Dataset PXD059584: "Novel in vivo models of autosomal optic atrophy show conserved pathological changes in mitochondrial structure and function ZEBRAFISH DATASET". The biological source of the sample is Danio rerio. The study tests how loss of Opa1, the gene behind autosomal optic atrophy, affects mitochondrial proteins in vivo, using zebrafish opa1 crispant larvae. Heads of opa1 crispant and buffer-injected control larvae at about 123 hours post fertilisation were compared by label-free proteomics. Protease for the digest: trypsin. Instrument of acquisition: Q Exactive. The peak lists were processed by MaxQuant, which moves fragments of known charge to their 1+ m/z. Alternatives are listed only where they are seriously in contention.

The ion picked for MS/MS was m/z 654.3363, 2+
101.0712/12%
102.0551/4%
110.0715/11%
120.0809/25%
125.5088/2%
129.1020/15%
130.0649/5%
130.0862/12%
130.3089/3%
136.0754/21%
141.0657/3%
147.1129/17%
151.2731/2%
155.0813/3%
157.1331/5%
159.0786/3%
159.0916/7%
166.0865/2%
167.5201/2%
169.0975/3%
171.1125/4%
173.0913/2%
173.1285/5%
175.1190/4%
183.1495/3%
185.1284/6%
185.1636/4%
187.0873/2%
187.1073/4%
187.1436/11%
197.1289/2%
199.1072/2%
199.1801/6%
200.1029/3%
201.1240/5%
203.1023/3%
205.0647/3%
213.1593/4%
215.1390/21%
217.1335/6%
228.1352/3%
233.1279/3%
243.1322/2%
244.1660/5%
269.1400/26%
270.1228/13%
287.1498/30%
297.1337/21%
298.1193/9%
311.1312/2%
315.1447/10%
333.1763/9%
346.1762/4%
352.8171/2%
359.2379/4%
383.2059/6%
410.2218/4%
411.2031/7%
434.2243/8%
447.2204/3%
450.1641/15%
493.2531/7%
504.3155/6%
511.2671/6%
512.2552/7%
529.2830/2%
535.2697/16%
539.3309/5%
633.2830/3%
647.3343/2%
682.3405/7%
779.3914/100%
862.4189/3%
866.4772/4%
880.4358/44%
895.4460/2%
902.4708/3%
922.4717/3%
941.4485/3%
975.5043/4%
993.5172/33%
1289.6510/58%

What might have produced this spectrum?
1. QWITPFTTGEK 99%

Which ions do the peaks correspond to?
101.07 -> a1; 102.06 -> imm E; 120.08 -> imm F; 129.10 -> y1-H2O; 130.09 -> y1-NH3; 147.11 -> y1; 159.09 -> imm W; 171.11 -> internal TP-CO; 187.14 -> internal IT-CO; 197.13 -> internal IT-H2O; 199.11 -> internal TP; 203.10 -> internal TT; 215.14 -> internal IT; 287.15 -> a2; 297.13 -> b2-H2O; 298.12 -> b2-NH3; 315.14 -> b2; 333.18 -> y3; 346.18 -> internal TPF; 410.22 -> b3-H2O; 411.20 -> b3-NH3; 434.22 -> y4; 447.22 -> internal TPFT; 511.27 -> b4-H2O; 512.26 -> b4-NH3; 529.28 -> b4; 535.27 -> y5; 633.28 -> internal PFTTGE; 682.34 -> y6; 779.39 -> y7; 862.42 -> y8-H2O; 880.44 -> y8; 975.50 -> b8; 993.52 -> y9

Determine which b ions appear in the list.
b2, b4 and b8.